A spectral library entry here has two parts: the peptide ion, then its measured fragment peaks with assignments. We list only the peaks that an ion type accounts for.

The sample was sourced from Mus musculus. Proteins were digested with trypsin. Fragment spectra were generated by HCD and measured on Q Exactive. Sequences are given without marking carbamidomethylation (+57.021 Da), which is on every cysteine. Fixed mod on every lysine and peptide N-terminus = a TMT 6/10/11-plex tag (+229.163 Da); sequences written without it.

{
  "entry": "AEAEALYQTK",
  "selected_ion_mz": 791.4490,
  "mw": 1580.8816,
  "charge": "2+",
  "ions": [[136.076, 7, "immonium Y"], [201.087, 4, "int. EA"], [230.170, 100, "whole tag"], [273.213, 16, "a1"], [301.208, 25, "b1"], [376.276, 30, "y1"], [402.255, 14, "a2"], [430.250, 36, "b2"], [473.294, 5, "a3"], [477.324, 22, "y2"], [501.288, 17, "b3"], [588.353, 6, "y3-17"], [602.334, 9, "a4"], [605.382, 14, "y3"], [630.330, 38, "b4"], [701.367, 37, "b5"], [768.446, 15, "y4"], [814.452, 24, "b6"], [881.530, 6, "y5"], [952.566, 7, "y6"], [977.515, 9, "b7"]]
}
Conf.: high

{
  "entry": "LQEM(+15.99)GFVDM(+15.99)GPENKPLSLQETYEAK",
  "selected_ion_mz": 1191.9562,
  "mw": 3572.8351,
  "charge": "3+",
  "ions": [[120.081, 6, "immonium F"], [230.171, 100, "whole tag"], [315.260, 13, "a1"], [343.254, 24, "b1"], [376.276, 30, "y1"], [443.320, 6, "a2"], [447.314, 26, "y2"], [471.313, 19, "b2"], [572.359, 12, "a3"], [576.356, 13, "y3"], [600.357, 18, "b3"], [739.420, 8, "y4"], [740.415, 7, "b5-64"], [840.466, 9, "y5"], [887.480, 9, "b6-64"], [933.044, 3, "y12(2+)"], [969.509, 4, "y6"], [1101.578, 11, "b8-64"], [1102.584, 12, "b8-64 M+1"], [1131.623, 3, "y16(2+)"], [1507.823, 11, "y11"], [1508.828, 15, "y11 M+1"]]
}
Conf.: high

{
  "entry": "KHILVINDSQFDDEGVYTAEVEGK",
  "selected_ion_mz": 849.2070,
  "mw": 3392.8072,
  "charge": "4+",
  "ions": [[120.081, 18, "immonium F"], [136.076, 30, "immonium Y"], [145.097, 6, "int. TA-28"], [173.092, 10, "int. TA"], [201.087, 7, "int. AE"], [230.170, 38, "whole tag"], [245.077, 6, "int. DE"], [302.099, 7, "int. DEG"], [362.747, 9, "b2(2+)"], [376.276, 29, "y1"], [419.290, 19, "b3(2+)"], [433.298, 100, "y2"], [475.832, 29, "b4(2+)"], [525.366, 37, "b5(2+)"], [544.330, 10, "y3-18"], [562.340, 66, "y3"], [581.908, 20, "b6(2+)"], [587.428, 5, "b1"], [638.929, 13, "b7(2+)"], [661.409, 28, "y4"], [696.443, 26, "b8(2+)"], [730.952, 7, "b9-18(2+)"], [739.961, 9, "b9(2+)"], [790.447, 11, "y5"], [794.983, 10, "b10-18(2+)"], [803.988, 16, "b10(2+)"], [837.571, 5, "b3"], [861.489, 8, "y6"], [935.037, 9, "b12(2+)"], [962.538, 6, "y7"], [992.550, 8, "b13(2+)"], [1085.582, 6, "b15(2+)"]]
}
Conf.: high

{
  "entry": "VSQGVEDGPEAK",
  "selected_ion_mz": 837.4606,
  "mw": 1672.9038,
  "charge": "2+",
  "ions": [[227.103, 2, "int. PE"], [230.170, 100, "whole tag"], [301.244, 34, "a1"], [329.239, 34, "b1"], [376.276, 30, "y1"], [388.276, 4, "a2"], [398.260, 3, "b2-18"], [416.271, 18, "b2"], [447.313, 36, "y2"], [516.334, 6, "a3"], [526.319, 4, "b3-18"], [544.329, 15, "b3"], [558.344, 4, "y3-18"], [601.351, 20, "b4"], [672.426, 10, "a5"], [673.408, 13, "y4"], [700.419, 12, "b5"], [712.420, 3, "y5-18"], [730.430, 70, "y5"], [801.467, 3, "a6"], [828.450, 5, "parent-18(2+)"], [829.459, 12, "b6"], [845.455, 8, "y6"], [927.468, 3, "b7-17"], [944.490, 47, "b7"], [974.499, 6, "y7"], [1001.512, 5, "b8"], [1130.590, 6, "y9"], [1227.606, 3, "b10"], [1345.682, 6, "y11"]]
}
Conf.: high